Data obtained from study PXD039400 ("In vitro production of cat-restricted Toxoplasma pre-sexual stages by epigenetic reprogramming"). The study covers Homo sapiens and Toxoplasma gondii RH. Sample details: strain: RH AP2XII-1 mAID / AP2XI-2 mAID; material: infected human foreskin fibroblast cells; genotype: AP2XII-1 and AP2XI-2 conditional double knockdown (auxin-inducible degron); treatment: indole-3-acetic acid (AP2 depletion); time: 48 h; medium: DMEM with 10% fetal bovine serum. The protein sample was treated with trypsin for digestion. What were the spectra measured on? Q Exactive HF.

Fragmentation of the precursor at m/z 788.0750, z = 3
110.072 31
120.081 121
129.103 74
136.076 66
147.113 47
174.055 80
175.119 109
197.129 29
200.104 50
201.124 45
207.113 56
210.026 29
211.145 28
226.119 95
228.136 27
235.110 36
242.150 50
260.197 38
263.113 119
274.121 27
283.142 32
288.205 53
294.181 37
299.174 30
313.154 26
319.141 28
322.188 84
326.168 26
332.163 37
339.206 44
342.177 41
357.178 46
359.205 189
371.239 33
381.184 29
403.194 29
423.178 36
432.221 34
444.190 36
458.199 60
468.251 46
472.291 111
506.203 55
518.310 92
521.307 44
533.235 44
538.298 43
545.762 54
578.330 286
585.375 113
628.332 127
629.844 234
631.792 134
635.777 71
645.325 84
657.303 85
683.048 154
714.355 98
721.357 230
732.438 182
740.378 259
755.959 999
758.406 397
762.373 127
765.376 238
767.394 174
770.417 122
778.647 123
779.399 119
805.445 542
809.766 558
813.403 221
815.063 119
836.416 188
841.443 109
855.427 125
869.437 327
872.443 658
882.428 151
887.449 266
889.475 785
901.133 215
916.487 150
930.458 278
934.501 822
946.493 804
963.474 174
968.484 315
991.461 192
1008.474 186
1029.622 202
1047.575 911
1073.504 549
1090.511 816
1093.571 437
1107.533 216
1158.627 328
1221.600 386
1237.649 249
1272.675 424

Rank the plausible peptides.
KVNESSLNW[+31.9898]PQLENIGNFIK (probable)

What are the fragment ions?
147.113 y1, 260.197 y2, 521.307 y4, 578.330 y5, 805.445 y7, 934.501 y8, 1047.575 y9, 1272.675 y11, 946.493 y16^2, 645.325 b6, 758.406 b7, 872.443 b8, 1090.511 b9, 545.762 b9^2, 836.416 b14^2, 129.103 y1-H2O, 916.487 y8-H2O, 1158.627 y10-NH3, 628.332 y11-NH3^2, 211.145 b2-NH3, 855.427 b8-NH3, 1073.504 b9-NH3, 201.124 internal-SL, 226.119 internal-PQ, 228.136 internal-LN, 242.150 internal-QL, 319.141 internal-GNF, 339.206 internal-PQL, 357.178 internal-LEN, 432.221 internal-IGNF, 444.190 internal-W[+31.9898]PQ, 533.235 internal-SLNW[+31.9898], 120.081 imm F

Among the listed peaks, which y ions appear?
y1, y2, y4, y5, y7, y8, y9, y11 and y16.

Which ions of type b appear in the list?
b6, b7, b8, b9 and b14.

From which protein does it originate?
Calponin-3 (CNN3, Q15417, Homo sapiens), residues 72 to 91.